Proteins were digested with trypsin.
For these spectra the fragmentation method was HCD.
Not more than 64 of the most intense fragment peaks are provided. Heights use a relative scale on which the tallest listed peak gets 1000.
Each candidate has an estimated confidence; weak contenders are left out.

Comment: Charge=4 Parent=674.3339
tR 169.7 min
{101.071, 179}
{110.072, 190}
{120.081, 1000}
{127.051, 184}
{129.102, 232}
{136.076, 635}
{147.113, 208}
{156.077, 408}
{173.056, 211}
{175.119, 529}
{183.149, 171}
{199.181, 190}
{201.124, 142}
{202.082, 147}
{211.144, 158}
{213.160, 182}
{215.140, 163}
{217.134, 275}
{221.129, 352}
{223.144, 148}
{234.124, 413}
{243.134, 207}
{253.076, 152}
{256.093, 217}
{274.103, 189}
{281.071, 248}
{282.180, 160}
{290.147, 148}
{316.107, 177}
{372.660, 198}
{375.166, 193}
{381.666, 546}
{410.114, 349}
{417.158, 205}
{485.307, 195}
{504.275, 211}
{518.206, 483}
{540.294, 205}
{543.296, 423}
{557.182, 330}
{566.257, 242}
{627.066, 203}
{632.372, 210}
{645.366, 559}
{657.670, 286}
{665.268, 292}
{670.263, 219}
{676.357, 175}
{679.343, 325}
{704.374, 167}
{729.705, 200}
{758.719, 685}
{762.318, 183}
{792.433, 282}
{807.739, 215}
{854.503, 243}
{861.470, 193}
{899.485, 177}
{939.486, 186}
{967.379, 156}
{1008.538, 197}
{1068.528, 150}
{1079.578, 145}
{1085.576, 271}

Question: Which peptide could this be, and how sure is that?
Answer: {"GDTFSC(cam)MVGHEALPLAFTQKTIDR": "secure, 99%"}

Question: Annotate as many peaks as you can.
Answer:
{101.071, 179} [immonium Q]
{110.072, 190} [immonium H]
{120.081, 1000} [immonium F]
{127.051, 184} [?]
{129.102, 232} [?]
{136.076, 635} [?]
{147.113, 208} [?]
{156.077, 408} [?]
{173.056, 211} [b2]
{175.119, 529} [y1]
{183.149, 171} [?]
{199.181, 190} [?]
{201.124, 142} [?]
{202.082, 147} [?]
{211.144, 158} [?]
{213.160, 182} [?]
{215.140, 163} [?]
{217.134, 275} [?]
{221.129, 352} [?]
{223.144, 148} [?]
{234.124, 413} [?]
{243.134, 207} [?]
{253.076, 152} [?]
{256.093, 217} [b3-H2O]
{274.103, 189} [b3]
{281.071, 248} [?]
{282.180, 160} [int. ALP]
{290.147, 148} [y2]
{316.107, 177} [?]
{372.660, 198} [?]
{375.166, 193} [?]
{381.666, 546} [?]
{410.114, 349} [?]
{417.158, 205} [?]
{485.307, 195} [?]
{504.275, 211} [y4]
{518.206, 483} [?]
{540.294, 205} [y9++]
{543.296, 423} [?]
{557.182, 330} [?]
{566.257, 242} [?]
{627.066, 203} [?]
{632.372, 210} [y5]
{645.366, 559} [y11++]
{657.670, 286} [?]
{665.268, 292} [?]
{670.263, 219} [?]
{676.357, 175} [y18+++]
{679.343, 325} [?]
{704.374, 167} [?]
{729.705, 200} [y19+++]
{758.719, 685} [y20+++]
{762.318, 183} [?]
{792.433, 282} [?]
{807.739, 215} [y21+++]
{854.503, 243} [?]
{861.470, 193} [y7]
{899.485, 177} [?]
{939.486, 186} [?]
{967.379, 156} [?]
{1008.538, 197} [y8]
{1068.528, 150} [?]
{1079.578, 145} [y9]
{1085.576, 271} [?]